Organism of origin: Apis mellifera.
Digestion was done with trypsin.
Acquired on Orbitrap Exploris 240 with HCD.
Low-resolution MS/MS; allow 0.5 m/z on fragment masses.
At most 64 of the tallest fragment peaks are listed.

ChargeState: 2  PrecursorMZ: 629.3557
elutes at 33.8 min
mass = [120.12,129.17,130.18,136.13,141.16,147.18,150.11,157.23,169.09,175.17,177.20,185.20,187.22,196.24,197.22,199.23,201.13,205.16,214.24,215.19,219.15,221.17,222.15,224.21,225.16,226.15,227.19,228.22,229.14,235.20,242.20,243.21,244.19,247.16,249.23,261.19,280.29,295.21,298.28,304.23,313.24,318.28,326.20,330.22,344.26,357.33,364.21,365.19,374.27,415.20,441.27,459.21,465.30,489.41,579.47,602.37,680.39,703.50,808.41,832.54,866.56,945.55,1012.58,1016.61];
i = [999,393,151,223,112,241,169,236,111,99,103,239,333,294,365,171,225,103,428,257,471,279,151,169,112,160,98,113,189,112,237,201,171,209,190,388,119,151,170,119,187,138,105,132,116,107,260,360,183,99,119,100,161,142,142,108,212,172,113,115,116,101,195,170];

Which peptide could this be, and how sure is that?
QLALETIDLNK
P(correct): 99%

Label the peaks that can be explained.
y(1) = 147.18; y(2) = 261.19; y(3) = 374.27; y(4) = 489.41; y(5) = 602.37; y(6) = 703.50; y(7) = 832.54; y(8) = 945.55; y(9) = 1016.61; b(2) = 242.20; b(3) = 313.24; y(1)-H2O = 129.17; y(3)-NH3 = 357.33; b(2)-H2O = 224.21; b(3)-H2O = 295.21; b(8)-H2O = 866.56; a(2) = 214.24

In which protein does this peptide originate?
Splicing factor 3A subunit 2 (552334, A0A7M7RD39), residues 32 to 42.

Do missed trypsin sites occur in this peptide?
None present.

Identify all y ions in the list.
y1, y2, y3, y4, y5, y6, y7, y8 and y9.

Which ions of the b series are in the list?
b2 and b3.